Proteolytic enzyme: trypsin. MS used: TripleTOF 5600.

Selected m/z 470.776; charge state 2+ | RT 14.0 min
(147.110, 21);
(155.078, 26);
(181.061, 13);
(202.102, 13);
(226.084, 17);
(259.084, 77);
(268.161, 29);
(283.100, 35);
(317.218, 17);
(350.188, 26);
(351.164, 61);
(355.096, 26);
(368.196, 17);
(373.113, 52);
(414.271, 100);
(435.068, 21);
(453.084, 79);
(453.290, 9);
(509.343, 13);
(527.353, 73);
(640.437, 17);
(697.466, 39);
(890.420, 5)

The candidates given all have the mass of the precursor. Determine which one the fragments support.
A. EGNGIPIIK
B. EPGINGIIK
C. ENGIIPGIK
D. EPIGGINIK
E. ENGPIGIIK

Pick C, ENGIIPGIK. How many b and y ions match? 1 for A, 0 for B, 5 for C, 0 for D and 2 for E.

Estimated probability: 0.99
Annotated peaks: b2-H2O at 226.084; b3-H2O at 283.100; y3 at 317.218; y4 at 414.271; y5 at 527.353; y6 at 640.437; y7 at 697.466